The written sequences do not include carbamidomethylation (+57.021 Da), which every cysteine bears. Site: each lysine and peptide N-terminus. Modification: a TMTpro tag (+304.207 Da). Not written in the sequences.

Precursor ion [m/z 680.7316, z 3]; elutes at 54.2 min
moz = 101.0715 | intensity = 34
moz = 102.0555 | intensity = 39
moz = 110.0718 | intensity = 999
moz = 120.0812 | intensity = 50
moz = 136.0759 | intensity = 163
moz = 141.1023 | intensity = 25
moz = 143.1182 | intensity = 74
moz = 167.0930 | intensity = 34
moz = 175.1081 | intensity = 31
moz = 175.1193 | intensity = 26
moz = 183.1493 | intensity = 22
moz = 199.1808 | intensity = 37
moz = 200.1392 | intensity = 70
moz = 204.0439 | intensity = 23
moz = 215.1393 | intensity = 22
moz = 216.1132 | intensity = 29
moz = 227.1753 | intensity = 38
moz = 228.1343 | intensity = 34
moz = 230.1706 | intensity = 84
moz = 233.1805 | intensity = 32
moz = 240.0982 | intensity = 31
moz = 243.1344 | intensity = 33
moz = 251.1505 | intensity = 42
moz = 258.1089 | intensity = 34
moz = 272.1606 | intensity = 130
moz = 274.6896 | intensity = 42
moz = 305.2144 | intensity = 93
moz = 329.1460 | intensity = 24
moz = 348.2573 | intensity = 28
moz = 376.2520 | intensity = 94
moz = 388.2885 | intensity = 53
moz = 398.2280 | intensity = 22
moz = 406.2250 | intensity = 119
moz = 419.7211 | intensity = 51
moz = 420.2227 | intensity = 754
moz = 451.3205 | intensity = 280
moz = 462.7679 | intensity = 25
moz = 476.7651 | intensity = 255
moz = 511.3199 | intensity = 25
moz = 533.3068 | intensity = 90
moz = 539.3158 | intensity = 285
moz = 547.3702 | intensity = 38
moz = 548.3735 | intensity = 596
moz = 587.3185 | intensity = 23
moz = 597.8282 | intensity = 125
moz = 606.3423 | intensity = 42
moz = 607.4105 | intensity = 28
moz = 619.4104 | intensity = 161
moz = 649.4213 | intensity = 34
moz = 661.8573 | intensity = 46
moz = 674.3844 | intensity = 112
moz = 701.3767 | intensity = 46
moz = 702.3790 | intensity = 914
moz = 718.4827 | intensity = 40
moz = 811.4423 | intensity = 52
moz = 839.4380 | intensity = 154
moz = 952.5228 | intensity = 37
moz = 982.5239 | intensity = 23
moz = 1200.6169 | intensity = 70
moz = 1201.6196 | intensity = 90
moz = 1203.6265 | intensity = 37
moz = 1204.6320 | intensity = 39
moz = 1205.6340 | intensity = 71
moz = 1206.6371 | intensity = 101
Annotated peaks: 451.3205 y(1) | 548.3735 y(2) | 274.6896 y(2)²⁺ | 619.4104 y(3) | 718.4827 y(4) | 376.2520 b(1) | 539.3158 b(2) | 702.3790 b(3) | 839.4380 b(4) | 420.2227 b(4)²⁺ | 952.5228 b(5) | 476.7651 b(5)²⁺ | 533.3068 b(6)²⁺ | 597.8282 b(7)²⁺ | 661.8573 b(8)²⁺ | 348.2573 a(1) | 511.3199 a(2) | 674.3844 a(3) | 811.4423 a(4) | 199.1808 int LL-CO | 200.1392 int QV-CO | 215.1393 int LE-CO | 227.1753 int LL | 228.1343 int QV | 240.0982 int EQ-H2O | 243.1344 int LE | 251.1505 int HL | 258.1089 int EQ | 101.0715 Q immonium | 102.0555 E immonium | 110.0718 H immonium | 136.0759 Y immonium | 305.2144 cleaved tag
Proposed peptide: AYYHLLEQVAPK [99%]
PTMs: only the fixed ones; Formula: C84[13C]14H152N18[15N]4O24; Monoisotopic mass: 2039.1701 Da; Error: +1.4 ppm; Explained intensity: 79%; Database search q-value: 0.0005; Protein match: Plastin-2 (LCP1, P13796); Order not fixed by the main ion series: none

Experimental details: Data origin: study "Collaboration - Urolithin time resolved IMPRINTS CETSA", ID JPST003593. This one is from Homo sapiens. Recorded for this sample: strain: HEK293; material: cells; fraction: 18. enzyme=trypsin. Instrument used: Q Exactive. Fragmentation used: HCD.